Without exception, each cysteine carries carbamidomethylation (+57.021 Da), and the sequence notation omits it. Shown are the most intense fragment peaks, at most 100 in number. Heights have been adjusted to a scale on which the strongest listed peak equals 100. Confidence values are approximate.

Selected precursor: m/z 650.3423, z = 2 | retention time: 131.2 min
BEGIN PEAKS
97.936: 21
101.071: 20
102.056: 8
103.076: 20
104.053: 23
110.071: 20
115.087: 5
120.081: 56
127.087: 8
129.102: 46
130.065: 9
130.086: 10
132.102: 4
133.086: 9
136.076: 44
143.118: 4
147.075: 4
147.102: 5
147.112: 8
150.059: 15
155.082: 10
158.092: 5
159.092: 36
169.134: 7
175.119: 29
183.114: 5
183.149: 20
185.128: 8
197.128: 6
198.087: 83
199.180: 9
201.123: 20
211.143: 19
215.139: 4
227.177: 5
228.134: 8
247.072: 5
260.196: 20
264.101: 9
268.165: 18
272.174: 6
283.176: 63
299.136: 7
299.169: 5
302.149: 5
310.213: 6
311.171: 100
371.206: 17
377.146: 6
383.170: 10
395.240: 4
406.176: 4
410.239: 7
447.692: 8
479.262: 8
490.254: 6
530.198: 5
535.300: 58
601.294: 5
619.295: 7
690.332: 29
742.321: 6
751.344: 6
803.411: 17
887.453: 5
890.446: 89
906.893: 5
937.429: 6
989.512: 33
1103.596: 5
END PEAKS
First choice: [+43.0058]-GPLVSLAEDDLK - 0.85
Modifications: carbamylation on the N-terminus
Molecular formula: C56H94N14O21
Explained intensity: 51%
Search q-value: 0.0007
From protein: ADF-H domain-containing protein (NEMVEDRAFT_v1g181605, A7RT59)
Location: 279-290
Species: Nematostella vectensis
Order taken from the database: G1-P2
Explained peaks: 147.112: y1+, 260.196: y2+, 490.254: y4+, 619.295: y5+, 690.332: y6+, 803.411: y7+, 890.446: y8+, 989.512: y9+, 198.087: b2+, 311.171: b3+, 410.239: b4+, 129.102: y1-H2O+, 130.086: y1-NH3+, 479.262: b5-H2O+, 283.176: a3+, 183.114: internal-SL-H2O, 183.149: internal-PL-CO, 185.128: internal-LA, 201.123: internal-SL, 211.143: internal-PL, 310.213: internal-PLV, 102.056: E immonium

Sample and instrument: The sample derives from Nematostella vectensis. Proteins were cut into peptides with trypsin. Acquisition: HCD on Q Exactive.